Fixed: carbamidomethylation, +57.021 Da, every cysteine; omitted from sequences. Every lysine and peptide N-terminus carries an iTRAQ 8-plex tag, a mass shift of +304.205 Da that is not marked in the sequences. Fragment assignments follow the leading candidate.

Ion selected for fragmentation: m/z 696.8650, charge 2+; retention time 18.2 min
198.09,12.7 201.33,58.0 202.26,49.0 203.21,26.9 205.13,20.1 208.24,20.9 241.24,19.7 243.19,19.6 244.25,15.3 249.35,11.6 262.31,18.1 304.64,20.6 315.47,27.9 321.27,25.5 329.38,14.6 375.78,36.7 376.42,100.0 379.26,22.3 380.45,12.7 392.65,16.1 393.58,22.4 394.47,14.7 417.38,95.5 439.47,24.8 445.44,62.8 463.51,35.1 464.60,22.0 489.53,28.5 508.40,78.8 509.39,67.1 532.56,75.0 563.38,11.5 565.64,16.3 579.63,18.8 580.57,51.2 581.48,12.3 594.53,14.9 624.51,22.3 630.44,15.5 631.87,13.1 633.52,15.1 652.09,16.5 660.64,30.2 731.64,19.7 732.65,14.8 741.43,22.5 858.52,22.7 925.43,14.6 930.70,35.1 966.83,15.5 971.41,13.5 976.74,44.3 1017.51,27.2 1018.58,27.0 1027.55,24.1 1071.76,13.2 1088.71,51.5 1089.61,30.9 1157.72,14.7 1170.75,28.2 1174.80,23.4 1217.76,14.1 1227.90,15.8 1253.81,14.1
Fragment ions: b1 = 376.42, y3 = 417.38, b2-H2O = 445.44, b2 = 463.51, y4 or a3 = 532.56, a4 = 633.52, y8 = 930.70, b7 = 976.74, y9 = 1017.51, b8-H2O = 1071.76
Peptide: ASPTAEDIER, 98%
PTMs: only the fixed ones
Molecular formula: C51[13C]7H97N16[15N]O22
Precursor error: -3.2 ppm
Bond coverage: 3 of 9
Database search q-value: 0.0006

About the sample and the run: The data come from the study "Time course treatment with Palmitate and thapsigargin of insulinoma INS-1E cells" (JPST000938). Taxonomy: Rattus rattus. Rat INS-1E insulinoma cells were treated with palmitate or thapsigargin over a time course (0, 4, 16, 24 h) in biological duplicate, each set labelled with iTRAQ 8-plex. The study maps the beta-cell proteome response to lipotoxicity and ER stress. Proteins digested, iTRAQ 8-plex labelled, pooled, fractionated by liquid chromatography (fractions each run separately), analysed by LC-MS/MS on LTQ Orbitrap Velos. The protease here was trypsin. Instrument and fragmentation method: LTQ Orbitrap Velos, CID. MS2 resolution: low (0.5 m/z tolerance).